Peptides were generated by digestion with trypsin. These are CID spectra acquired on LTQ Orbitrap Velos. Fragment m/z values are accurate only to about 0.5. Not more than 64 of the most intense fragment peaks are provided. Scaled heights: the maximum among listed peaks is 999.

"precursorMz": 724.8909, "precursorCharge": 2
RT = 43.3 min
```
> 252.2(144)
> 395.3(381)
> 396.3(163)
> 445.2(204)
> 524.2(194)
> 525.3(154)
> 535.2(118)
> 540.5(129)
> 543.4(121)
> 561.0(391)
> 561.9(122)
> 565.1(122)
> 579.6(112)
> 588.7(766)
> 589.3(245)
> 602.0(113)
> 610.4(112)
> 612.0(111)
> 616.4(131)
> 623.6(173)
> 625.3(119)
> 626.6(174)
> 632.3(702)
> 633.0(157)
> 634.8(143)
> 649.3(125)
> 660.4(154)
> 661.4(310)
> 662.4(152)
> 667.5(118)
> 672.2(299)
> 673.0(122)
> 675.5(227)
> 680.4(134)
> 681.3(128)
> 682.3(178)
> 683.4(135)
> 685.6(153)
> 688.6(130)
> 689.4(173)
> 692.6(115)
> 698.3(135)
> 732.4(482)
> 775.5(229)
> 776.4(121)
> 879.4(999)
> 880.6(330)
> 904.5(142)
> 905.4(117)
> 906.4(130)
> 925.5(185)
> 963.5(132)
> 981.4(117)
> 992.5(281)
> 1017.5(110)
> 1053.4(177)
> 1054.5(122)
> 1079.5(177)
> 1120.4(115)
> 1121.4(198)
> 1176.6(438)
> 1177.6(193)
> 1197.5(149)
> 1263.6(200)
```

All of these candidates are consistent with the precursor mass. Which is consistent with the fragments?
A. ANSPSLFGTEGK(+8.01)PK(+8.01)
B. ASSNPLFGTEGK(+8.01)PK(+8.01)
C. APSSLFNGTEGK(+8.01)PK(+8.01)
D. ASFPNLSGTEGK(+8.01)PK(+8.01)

It is A, ANSPSLFGTEGK(+8.01)PK(+8.01). Matched b and y ion counts: 14 for A, 9 for B, 6 for C and 7 for D.

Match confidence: very strong, 99%
Matched peaks:
y2 252.2
y4 445.2
y10^2 540.5
y11^2 588.7
y12^2 632.3
y6 675.5
y13^2 689.4
y7 732.4
y8 879.4
y8 isotope 880.6
y9 992.5
y10 1079.5
y11 1176.6
y11 isotope 1177.6
b12 1197.5
y12 1263.6